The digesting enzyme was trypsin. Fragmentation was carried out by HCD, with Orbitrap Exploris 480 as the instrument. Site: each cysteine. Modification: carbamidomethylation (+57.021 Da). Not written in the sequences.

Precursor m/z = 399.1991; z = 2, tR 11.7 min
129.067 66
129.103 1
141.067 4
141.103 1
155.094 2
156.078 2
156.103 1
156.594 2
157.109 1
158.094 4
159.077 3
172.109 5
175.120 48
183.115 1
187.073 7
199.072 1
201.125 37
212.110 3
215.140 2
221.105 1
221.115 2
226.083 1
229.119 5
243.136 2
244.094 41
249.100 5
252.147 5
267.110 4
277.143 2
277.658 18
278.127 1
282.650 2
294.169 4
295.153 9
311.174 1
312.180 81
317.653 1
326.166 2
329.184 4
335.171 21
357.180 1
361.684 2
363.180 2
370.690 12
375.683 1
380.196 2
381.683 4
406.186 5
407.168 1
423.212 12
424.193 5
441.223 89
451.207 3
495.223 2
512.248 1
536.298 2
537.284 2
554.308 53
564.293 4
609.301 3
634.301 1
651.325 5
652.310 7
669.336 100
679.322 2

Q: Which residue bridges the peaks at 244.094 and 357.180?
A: Peak-to-peak difference 113.086; matches leucine or isoleucine (L/I), residue mass 113.084.

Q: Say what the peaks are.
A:
m/z 175.120: y1
m/z 312.180: y2
m/z 441.223: y3
m/z 554.308: y4
m/z 277.658: y4++
m/z 669.336: y5
m/z 335.171: y5++
m/z 370.690: y6++
m/z 129.067: b2
m/z 244.094: b3
m/z 357.180: b4
m/z 157.109: y1-H2O
m/z 158.094: y1-NH3
m/z 294.169: y2-H2O
m/z 295.153: y2-NH3
m/z 423.212: y3-H2O
m/z 424.193: y3-NH3
m/z 536.298: y4-H2O
m/z 537.284: y4-NH3
m/z 651.325: y5-H2O
m/z 652.310: y5-NH3
m/z 326.166: y5-H2O++
m/z 361.684: y6-H2O++
m/z 226.083: b3-H2O
m/z 329.184: a4
m/z 159.077: internal-AD-CO
m/z 187.073: internal-AD
m/z 201.125: internal-DI-CO
m/z 215.140: internal-IE-CO
m/z 229.119: internal-DI
m/z 243.136: internal-IE
m/z 249.100: internal-EH-H2O
m/z 267.110: internal-EH
m/z 380.196: internal-IEH
m/z 495.223: internal-DIEH

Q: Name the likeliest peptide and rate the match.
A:
#1 GADIEHR, 99%

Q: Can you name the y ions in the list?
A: y1, y2, y3, y4, y5 and y6.